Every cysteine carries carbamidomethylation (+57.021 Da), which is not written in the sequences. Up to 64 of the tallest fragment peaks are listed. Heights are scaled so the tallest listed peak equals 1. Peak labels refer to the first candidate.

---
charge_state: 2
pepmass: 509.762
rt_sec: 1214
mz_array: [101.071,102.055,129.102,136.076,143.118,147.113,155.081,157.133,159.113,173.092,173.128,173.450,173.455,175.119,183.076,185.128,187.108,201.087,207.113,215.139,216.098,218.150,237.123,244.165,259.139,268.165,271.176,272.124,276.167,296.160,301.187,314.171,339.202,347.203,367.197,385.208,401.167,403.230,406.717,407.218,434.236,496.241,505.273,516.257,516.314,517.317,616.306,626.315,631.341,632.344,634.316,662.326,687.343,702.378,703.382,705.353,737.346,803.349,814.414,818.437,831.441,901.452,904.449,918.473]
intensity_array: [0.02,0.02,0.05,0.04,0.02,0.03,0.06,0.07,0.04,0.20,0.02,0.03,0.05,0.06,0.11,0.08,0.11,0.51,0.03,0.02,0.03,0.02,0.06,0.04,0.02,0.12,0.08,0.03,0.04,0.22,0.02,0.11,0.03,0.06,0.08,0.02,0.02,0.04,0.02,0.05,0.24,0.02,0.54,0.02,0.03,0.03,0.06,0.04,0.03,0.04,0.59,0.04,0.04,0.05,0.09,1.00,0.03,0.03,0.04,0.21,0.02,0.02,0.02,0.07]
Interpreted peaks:
175.119: y1 +R
276.167: y2 +T
347.203: y3 +A
434.236: y4 +S
505.273: y5 +A
634.316: y6 +E
705.353: y7 +A
818.437: y8 +I
201.087: b2 +EA
314.171: b3 +I
385.208: b4 +A
259.139: y2-NH3
616.306: y6-H2O
687.343: y7-H2O
183.076: b2-H2O
296.160: b3-H2O
367.197: b4-H2O
496.241: b5-H2O
102.055: a1
173.092: a2
157.133: int. AI-CO
185.128: int. AI
272.124: int. AEA
Proposed sequence: EAIAEASATR
Match confidence: 99%
PTMs: none | Molecular formula: C41H71N13O17 | Monoisotopic mass: 1017.5091 Da | Bond coverage: 8 of 9 | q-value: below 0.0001 | Protein: RND family protein (SMUL_0804, A0AA86E1S3) | Precursor neutral mass: 1017.509 Da

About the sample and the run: Species in the dataset: Sulfurospirillum multivorans and Sulfurospirillum cavolei NBRC 109482. Recorded for this sample: material: cells; extract: crude extract, short SDS gel cleanup. Protein cleavage by trypsin. Mass spectrometer: Orbitrap Fusion. Fragmentation method: HCD.